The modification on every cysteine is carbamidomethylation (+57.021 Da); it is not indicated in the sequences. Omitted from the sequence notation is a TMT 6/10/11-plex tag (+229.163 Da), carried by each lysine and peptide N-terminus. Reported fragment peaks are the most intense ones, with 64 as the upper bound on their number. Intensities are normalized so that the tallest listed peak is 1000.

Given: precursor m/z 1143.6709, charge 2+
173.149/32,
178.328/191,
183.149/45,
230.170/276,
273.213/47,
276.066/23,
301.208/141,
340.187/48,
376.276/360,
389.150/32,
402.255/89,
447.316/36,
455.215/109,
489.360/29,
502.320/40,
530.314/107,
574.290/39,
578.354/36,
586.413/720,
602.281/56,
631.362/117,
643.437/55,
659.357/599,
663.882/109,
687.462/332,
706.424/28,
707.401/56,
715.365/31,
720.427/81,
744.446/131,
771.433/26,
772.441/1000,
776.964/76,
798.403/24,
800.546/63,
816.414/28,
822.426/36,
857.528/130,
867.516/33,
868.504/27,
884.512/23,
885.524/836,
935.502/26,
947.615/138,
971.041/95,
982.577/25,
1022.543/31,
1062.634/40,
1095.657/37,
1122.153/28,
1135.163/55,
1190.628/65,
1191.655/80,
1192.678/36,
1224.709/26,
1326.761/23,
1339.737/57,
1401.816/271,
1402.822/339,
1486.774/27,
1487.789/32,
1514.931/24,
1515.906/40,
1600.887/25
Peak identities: intact tag 230.170, a1+ 273.213, b1+ 301.208, int(PIE) 340.187, y1+ 376.276, b2+ 402.255, int(PIED) 455.215, y2+ 489.360, a3+ 502.320, b3+ 530.314, y3+ 586.413, int(PIEDF) 602.281, a4+ 631.362, b4+ 659.357, y4+ 687.462, int(PIEDFI) 715.365, a5+ 744.446, b5+ 772.441, y5+ 800.546, a6+ 857.528, b6-H2O+ 867.516, b6-NH3+ 868.504, b6+ 885.524, y6+ 947.615, b7+ 982.577, y7+ 1062.634, b8+ 1095.657, prec-NH3++ 1135.163, b9+ 1224.709, b10+ 1339.737, y10+ 1401.816, y10+ M+1 1402.822
Candidates:
1. ATQELIPIEDFITPLK | 99%
Elemental formula: C101[13C]8H178N20[15N]2O30
Monoisotopic mass: 2285.3288 Da
Matched intensity: 81%
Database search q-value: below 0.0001
From protein: Large ribosomal subunit protein mL40 (MRPL40, Q9NQ50)
Stretches of unproven order: none
Probable co-eluting peptide: LGRPTLSSEVGIIICDIANPASLDEMAK, charge 3, m/z 1143.62; its peaks: y2+ 447.316, y3+ 578.354, y4+ 707.401, y5+ 822.426, y6+ 935.502, y7+ 1022.543, y9+ 1190.628, b11+ 1326.761

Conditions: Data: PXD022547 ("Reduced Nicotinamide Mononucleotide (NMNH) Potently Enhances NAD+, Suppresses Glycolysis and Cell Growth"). The sample was taken from Homo sapiens. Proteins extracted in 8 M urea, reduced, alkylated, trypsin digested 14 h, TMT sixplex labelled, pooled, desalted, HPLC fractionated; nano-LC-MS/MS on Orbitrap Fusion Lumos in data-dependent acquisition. Sample details: material: cultured cells. Peptides were generated by digestion with trypsin. Fragmentation: HCD; instrument: Orbitrap Fusion Lumos.